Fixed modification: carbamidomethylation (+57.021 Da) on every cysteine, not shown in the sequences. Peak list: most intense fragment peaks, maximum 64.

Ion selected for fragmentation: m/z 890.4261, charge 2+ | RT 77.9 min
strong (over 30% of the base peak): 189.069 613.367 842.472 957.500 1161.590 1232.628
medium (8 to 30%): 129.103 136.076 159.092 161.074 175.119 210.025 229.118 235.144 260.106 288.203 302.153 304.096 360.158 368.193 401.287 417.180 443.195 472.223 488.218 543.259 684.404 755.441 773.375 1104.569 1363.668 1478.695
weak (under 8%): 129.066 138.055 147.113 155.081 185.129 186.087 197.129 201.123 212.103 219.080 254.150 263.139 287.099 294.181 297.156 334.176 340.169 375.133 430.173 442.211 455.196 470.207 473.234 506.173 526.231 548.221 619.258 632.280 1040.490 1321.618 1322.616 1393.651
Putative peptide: GMLDMAGFDSAAPDIIR
How sure: very strong
Also possible: none in contention
Elemental formula: C76H122N20O25S2
Theoretical neutral mass: 1778.8331 Da
Precursor mass error: +2.5 ppm
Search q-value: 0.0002
Source protein: TROVE domain-containing protein (PLOB_00012039, A0ABN8R2A9)
Residues: 1084-1100
Taxon: Porites lobata
Measured neutral mass: 1778.838 Da
Order taken from the database: G1-M2, P13-D14
Annotated peaks:
mz,ion
1161.590,y11
1232.628,y12
613.367,y5
957.500,y9
842.472,y8
189.069,b2
684.404,y6
1104.569,y10
401.287,y3
417.180,b4
175.119,y1
161.074,a2
1363.668,y13
755.441,y7
1478.695,y14
260.106,int MAG
229.118,int LD
360.158,int MLD
288.203,y2
302.153,b3
201.123,int LD-CO
129.066,int AG
619.258,b6
375.133,int DMAG
548.221,b5

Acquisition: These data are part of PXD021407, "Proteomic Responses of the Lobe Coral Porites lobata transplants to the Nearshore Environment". The sample was taken from Porites lobata. Recorded for this sample: material: coral fragment; extract: host S9 post-mitochondrial protein fraction, tryptic digest. The protease here was trypsin. The mass spectrometer used was Q Exactive, with HCD as the fragmentation method.